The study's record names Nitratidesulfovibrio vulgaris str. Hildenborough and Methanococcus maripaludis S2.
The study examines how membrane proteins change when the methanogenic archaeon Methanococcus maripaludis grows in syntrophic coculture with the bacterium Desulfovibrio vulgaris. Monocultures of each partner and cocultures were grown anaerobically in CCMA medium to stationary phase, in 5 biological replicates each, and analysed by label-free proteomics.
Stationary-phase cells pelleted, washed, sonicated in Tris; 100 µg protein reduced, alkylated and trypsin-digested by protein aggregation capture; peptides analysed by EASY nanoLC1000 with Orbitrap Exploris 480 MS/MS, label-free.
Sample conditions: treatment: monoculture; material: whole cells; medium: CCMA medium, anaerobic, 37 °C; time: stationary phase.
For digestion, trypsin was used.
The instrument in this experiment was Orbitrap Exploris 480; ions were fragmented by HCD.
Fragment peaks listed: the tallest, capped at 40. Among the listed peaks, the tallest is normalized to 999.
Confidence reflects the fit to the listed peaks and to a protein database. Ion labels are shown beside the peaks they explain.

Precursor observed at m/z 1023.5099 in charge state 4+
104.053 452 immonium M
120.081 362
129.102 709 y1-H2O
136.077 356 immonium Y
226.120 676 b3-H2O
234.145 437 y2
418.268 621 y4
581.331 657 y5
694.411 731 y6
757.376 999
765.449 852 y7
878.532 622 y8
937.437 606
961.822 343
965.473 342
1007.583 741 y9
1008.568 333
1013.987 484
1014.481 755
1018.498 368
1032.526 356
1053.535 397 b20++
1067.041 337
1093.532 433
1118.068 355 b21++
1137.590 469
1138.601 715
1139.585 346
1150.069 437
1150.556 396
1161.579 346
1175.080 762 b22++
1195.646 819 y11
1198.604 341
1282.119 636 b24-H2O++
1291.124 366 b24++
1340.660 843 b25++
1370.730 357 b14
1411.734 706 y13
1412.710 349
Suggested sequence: ATAIGSGRPIAM(+15.99)EVLESKYDENMTVSEGMELALYALSK (prob. 90%)
Modifications: oxidation on M12
Calculated mass: 4089.9949 Da
Explained intensity: 57%
Bonds covered: 14 of 37
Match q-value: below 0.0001
Order not shown by the fragments: A1-V14, L15-D20, M23-T24, S26-E27, G28-M29, A35-L36, S37-K38